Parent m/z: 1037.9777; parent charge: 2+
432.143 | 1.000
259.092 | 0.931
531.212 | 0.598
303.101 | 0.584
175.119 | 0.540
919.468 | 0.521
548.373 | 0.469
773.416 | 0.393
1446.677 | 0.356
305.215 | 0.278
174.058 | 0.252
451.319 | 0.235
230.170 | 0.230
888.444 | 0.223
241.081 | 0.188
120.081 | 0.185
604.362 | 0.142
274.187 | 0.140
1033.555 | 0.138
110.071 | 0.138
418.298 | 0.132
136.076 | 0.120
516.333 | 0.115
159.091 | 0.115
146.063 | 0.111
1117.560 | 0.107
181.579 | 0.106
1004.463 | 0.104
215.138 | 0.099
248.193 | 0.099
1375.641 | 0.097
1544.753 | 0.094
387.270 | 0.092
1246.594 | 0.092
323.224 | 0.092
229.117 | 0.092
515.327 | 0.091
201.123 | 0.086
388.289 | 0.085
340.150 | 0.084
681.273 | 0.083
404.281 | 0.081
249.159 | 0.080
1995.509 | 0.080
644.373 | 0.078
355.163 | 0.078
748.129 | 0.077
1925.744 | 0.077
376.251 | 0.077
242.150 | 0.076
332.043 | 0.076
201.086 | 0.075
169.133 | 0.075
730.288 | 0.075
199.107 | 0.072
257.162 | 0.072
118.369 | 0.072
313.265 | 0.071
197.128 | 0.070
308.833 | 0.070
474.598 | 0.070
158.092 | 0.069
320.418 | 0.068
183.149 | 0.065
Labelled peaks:
146.063 a1
158.092 y1-NH3
174.058 b1
175.119 y1
257.162 y2-NH3
274.187 y2
303.101 b2
387.270 y3
432.143 b3
515.327 y4
531.212 b4
644.373 y5
773.416 y6
888.444 y7
1544.753 y13
Plausible peptides:
1. (+42.01)-MEEVVAEELDDEEQLVR (99%)
Theoretical neutral mass: 2073.9412 Da; Mass error: -0.2 ppm; Intensity explained: 38%; Bonds covered: 11 of 16; Precursor neutral mass: 2073.941 Da; Order taken from the database: V5-D10

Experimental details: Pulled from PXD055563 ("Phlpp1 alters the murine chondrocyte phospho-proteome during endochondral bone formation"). Sample from Mus musculus. Experimental condition: material: chondrocytes; extract: total protein (unenriched); fraction: 06. The protease used was trypsin. MS instrument: Orbitrap Fusion Lumos.